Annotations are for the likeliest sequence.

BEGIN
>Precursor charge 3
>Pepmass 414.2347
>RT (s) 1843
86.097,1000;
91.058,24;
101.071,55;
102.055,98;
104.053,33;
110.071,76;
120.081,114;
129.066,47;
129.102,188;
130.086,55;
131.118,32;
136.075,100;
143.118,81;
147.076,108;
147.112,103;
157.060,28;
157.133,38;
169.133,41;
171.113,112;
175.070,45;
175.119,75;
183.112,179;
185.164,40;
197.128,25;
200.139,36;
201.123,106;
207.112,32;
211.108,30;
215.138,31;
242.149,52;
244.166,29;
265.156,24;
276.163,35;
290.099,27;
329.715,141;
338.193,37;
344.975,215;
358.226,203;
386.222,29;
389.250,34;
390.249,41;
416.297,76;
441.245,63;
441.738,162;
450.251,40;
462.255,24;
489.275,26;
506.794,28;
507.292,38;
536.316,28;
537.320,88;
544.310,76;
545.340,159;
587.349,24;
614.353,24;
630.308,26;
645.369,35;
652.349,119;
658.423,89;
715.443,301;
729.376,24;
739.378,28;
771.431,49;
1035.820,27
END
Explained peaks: {"147.112": "y1", "544.310": "y5", "771.431": "y7", "386.222": "y7++", "450.251": "y8++", "506.794": "y9++", "129.102": "y1-H2O", "130.086": "y1-NH3", "441.245": "y8-H2O++", "441.738": "y8-NH3++", "211.108": "b2-H2O", "102.055": "a1", "201.123": "a2", "86.097": "immonium L/I", "101.071": "immonium Q"}
ID: EVLQNLGPKDK, probability 99%
Modified residues: none
Molecular formula: C54H93N15O18
Intensity explained: 39%
Cleavages seen: 5 of 10

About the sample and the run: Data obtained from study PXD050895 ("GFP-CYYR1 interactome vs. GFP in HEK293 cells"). The sample material stems from Homo sapiens. Sample conditions: strain: HEK293; material: cell lysate; extract: GFP-Trap affinity pull-down. The protease used was trypsin. Mass spectrometer: Q Exactive HF-X. Fragmentation method: HCD.